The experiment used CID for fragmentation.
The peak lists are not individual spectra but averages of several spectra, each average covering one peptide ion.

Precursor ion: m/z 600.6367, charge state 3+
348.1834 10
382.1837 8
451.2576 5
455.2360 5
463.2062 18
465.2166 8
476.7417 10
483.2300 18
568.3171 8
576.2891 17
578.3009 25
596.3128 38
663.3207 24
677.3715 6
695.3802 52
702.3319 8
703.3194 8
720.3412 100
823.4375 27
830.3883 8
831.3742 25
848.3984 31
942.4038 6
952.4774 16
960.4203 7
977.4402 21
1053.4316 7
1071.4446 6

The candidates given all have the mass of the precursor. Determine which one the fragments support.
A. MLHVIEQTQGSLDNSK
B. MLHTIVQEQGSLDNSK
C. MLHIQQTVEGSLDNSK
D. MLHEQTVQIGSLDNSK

MLHTIVQEQGSLDNSK, labeled B. b and y ions with a match: 9 for A, 14 for B, 6 for C and 6 for D.

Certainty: secure, 99%
Peak labels: 720.3412 (y7) | 695.3802 (b6) | 596.3128 (b5) | 848.3984 (y8) | 823.4375 (b7) | 578.3009 (b5-18) | 831.3742 (y8-17) | 663.3207 (y6) | 977.4402 (y9) | 483.2300 (b4) | 463.2062 (y4) | 576.2891 (y5) | 952.4774 (b8) | 348.1834 (y3) | 476.7417 (b8(2+)) | 465.2166 (b4-18) | 702.3319 (y7-18) | 568.3171 (a5) | 382.1837 (b3) | 703.3194 (y7-17) | 830.3883 (y8-18) | 960.4203 (y9-17) | 677.3715 (b6-18) | 455.2360 (a4) | 451.2576 (int(HTIV))